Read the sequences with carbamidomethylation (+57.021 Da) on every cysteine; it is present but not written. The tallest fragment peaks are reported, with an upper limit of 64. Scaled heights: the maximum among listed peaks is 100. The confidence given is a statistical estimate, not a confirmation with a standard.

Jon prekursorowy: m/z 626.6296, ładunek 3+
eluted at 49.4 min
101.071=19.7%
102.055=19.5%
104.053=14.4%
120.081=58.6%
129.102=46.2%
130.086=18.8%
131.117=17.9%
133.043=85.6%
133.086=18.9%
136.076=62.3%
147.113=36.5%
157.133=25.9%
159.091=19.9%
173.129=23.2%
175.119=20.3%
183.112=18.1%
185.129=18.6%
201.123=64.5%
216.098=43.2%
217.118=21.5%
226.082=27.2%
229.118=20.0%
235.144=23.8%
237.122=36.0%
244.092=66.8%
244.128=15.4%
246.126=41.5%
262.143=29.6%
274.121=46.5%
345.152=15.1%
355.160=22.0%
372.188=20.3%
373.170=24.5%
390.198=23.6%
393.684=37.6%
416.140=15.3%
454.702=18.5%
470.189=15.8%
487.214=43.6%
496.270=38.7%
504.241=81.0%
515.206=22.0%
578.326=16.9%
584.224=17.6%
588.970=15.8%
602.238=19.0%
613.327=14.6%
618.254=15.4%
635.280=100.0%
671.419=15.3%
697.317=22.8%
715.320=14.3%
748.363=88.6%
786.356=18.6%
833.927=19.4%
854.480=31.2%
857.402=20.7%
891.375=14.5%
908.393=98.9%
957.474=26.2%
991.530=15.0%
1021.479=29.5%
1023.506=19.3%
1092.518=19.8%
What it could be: {"NEDGVSIAALCLMNQDK": "99%"}
Elemental formula: C76H128N22O29S2
Mass error: +0.6 ppm
Intensity explained: 70%
Bonds covered: 14 of 16
Neutral mass: 1876.867 Da
Annotated peaks: 101.071 -> Q immonium, 102.055 -> E immonium, 104.053 -> M immonium, 129.102 -> y1-H2O, 130.086 -> y1-NH3, 133.043 -> C(cam) immonium, 147.113 -> y1, 157.133 -> int IA-CO, 173.129 -> int SI-CO, 183.112 -> int SI-H2O, 185.129 -> int IA, 201.123 -> int SI, 216.098 -> a2, 226.082 -> b2-H2O, 244.092 -> b2, 244.128 -> y2-H2O, 246.126 -> int LC-CO, 262.143 -> y2, 274.121 -> int LC, 372.188 -> y3-H2O, 373.170 -> y3-NH3, 390.198 -> y3, 416.140 -> b4, 454.702 -> y7++, 487.214 -> y4-NH3, 504.241 -> y4, 515.206 -> b5, 584.224 -> b6-H2O, 602.238 -> b6, 618.254 -> y5-NH3, 635.280 -> y5, 697.317 -> b7-H2O, 715.320 -> b7, 748.363 -> y6, 786.356 -> b8, 857.402 -> b9, 891.375 -> y7-NH3, 908.393 -> y7, 1021.479 -> y8, 1092.518 -> y9

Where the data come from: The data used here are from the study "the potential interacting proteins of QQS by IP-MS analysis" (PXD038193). Sample: Arabidopsis thaliana. The enzyme used for digestion was trypsin. Measured on LTQ (HCD).